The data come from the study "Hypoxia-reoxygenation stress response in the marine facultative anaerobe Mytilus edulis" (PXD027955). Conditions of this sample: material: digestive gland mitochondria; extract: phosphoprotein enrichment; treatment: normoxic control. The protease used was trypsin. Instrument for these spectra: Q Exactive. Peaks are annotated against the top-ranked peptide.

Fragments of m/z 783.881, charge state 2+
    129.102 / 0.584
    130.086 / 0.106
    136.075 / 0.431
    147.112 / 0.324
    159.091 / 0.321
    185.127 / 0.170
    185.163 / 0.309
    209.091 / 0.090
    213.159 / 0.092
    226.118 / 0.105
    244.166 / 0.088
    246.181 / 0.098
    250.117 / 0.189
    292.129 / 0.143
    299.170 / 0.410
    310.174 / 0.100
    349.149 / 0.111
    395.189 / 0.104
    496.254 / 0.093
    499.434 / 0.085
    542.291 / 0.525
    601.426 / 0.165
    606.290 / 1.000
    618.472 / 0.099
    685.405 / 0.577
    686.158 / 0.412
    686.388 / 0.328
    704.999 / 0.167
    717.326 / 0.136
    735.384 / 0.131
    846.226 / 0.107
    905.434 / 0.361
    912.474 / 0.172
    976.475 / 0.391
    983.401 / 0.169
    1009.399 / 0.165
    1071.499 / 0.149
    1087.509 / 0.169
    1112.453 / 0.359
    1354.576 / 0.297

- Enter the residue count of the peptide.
  Peptide length = 12 residues.

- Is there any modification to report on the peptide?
  No, none to report.

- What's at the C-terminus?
  Lysine, written K.

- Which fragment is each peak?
  147.112 (y1), 310.174 (y2), 496.254 (y3), 983.401 (y7), 1112.453 (y8), 1354.576 (y10), 213.159 (b2), 1071.499 (b9), 129.102 (y1-H2O), 130.086 (y1-NH3), 185.163 (a2), 136.075 (imm. Y), 159.091 (imm. W)

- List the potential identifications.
  1. VINKEEDENWYK, 0.90
Apparently also in the isolation window: IANYQAGIEPNM(+15.99)TK/2 at m/z 783.39, with 185.127 (b2), 299.170 (b3), 606.290 (y5), 905.434 (y8), 976.475 (y9)